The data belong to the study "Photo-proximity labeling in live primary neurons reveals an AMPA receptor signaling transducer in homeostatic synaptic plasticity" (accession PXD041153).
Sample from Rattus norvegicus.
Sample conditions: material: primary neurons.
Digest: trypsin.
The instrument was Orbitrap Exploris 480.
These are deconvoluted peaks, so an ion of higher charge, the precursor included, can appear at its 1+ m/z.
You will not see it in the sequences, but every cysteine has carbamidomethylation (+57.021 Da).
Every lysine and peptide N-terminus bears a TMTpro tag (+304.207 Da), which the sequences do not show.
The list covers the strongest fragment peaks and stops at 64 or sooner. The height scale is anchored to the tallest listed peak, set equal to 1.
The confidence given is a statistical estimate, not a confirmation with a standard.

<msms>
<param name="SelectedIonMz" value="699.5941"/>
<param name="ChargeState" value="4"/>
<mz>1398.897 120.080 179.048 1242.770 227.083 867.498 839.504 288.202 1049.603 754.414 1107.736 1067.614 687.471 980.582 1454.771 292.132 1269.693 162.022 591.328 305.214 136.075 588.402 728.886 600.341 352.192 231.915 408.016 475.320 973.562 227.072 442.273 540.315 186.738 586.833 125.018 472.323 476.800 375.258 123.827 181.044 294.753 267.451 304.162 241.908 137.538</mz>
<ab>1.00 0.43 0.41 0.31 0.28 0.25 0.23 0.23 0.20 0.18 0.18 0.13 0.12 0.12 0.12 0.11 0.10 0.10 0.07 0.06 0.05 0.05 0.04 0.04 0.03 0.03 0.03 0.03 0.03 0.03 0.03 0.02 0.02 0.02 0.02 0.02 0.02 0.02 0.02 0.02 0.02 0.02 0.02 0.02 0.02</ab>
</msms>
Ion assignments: 120.080 (imm(F)); 179.048 (y1); 292.132 (y2); 305.214 (tag ion); 442.273 (b1); 600.341 (b3); 754.414 (b5); 839.504 (a6); 867.498 (b6); 980.582 (b7); 1049.603 (b8-H2O); 1067.614 (b8); 1269.693 (b10); 1454.771 (b12)
Proposed peptide: HTGPGILSMANAGPNTNGSQFFIC
Conf.: 90%
PTMs: only the fixed ones
Theoretical neutral mass: 2794.3492 Da
Mass error: -0.7 ppm
Explained intensity: 45%
Backbone bonds with an ion: 10 of 23
Precursor neutral mass: 2794.347 Da
Order not fixed by the main ion series: T2-G3, P4-G5, M9-A10, N11-A12, G13-F22